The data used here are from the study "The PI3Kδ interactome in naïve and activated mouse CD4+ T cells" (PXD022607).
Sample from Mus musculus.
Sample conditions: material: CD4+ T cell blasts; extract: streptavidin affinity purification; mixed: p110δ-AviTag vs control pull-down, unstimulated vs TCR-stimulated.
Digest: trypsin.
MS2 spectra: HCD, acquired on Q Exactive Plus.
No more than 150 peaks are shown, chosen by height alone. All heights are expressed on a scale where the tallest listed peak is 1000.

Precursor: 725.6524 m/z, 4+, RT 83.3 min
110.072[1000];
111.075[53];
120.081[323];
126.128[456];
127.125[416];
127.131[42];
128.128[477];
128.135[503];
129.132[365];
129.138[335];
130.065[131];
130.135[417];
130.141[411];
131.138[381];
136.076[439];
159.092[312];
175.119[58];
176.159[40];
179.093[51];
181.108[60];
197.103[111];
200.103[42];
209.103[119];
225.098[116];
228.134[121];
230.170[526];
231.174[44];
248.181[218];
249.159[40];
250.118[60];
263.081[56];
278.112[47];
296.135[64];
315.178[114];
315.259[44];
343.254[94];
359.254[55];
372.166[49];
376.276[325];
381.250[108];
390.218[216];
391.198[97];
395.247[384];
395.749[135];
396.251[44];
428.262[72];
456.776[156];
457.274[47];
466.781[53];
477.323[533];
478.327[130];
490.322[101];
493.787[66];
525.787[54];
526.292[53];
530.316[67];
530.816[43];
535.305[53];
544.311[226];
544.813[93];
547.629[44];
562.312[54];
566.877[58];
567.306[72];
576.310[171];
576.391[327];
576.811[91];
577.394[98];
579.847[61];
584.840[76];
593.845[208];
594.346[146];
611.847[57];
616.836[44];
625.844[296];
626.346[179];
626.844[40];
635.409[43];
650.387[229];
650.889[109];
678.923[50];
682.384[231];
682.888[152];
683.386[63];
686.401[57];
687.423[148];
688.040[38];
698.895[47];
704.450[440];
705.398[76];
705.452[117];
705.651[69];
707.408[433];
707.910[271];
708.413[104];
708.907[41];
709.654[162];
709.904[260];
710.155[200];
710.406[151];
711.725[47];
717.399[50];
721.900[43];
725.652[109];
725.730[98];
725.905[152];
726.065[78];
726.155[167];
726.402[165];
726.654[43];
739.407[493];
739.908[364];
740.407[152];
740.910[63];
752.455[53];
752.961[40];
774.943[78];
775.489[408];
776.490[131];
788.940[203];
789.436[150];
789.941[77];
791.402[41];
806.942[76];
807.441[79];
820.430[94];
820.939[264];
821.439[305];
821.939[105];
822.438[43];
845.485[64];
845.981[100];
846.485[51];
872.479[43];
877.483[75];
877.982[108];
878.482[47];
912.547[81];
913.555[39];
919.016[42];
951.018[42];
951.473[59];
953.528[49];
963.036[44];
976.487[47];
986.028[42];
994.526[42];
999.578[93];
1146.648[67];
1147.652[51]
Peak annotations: y1 = 376.276, y2 = 477.323, y3 = 576.391, y4 = 704.450, y5 = 775.489, y6 = 912.547, y6 2+ = 456.776, y7 = 999.578, y8 = 1146.648, b3 2+ = 395.247, b5 2+ = 525.787, b6 2+ = 576.310, b7 2+ = 625.844, b8 2+ = 682.384, b9 2+ = 739.407, b10 2+ = 820.939, b11 2+ = 877.483, b12 2+ = 951.018, b13 2+ = 994.526, y4-NH3 = 687.423, b6-H2O 2+ = 567.306, b7-H2O 2+ = 616.836, precursor-CH4SO 4+ = 709.654, precursor 4+ = 725.652, int HA-CO = 181.108, int SH-CO = 197.103, int AQ = 200.103, int HA = 209.103, int SH = 225.098, int LN = 228.134, int NY-CO = 250.118, int NY = 278.112, int SHA = 296.135, int FSH = 372.166, int LNY = 391.198, imm. H = 110.072, imm. F = 120.081, imm. Y = 136.076, tag ion = 230.170, reporter = 126.128, reporter = 127.125, reporter = 127.131, reporter = 128.128, reporter = 128.135, reporter = 129.132, reporter = 129.138, reporter = 130.135, reporter = 130.141, reporter = 131.138, imm. H iso1 = 111.075, tag ion iso1 = 231.174, b3 2+ iso1 = 395.749, b3 2+ iso2 = 396.251, y6 2+ iso1 = 457.274, y2 iso1 = 478.327, b5 2+ iso1 = 526.292, b6 2+ iso1 = 576.811, y3 iso1 = 577.394, b7 2+ iso1 = 626.346, b7 2+ iso2 = 626.844, b8 2+ iso1 = 682.888, b8 2+ iso2 = 683.386, y4 iso1 = 705.452, precursor-CH4SO 4+ iso1 = 709.904, precursor-CH4SO 4+ iso2 = 710.155, precursor-CH4SO 4+ iso3 = 710.406, precursor 4+ iso1 = 725.905, precursor 4+ iso2 = 726.155, precursor 4+ iso3 = 726.402, b9 2+ iso1 = 739.908, b9 2+ iso2 = 740.407, b9 2+ iso3 = 740.910, y5 iso1 = 776.490, b10 2+ iso1 = 821.439, b10 2+ iso2 = 821.939, b10 2+ iso3 = 822.438, b11 2+ iso1 = 877.982, b11 2+ iso2 = 878.482, y6 iso1 = 913.555, y8 iso1 = 1147.652
Best match: [TMT6plex]-K[TMT6plex]SDM[Oxidation]NTVLNYIFSHAQVTK[TMT6plex]
Chance of being right: 0.99
Calculated monoisotopic mass: 2898.5882 Da
Explained intensity: 71%
Backbone bonds with an ion: 15 of 18
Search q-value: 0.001
Measured neutral mass: 2898.580 Da
Residues whose order the peaks leave open: K1-D3, M4-N5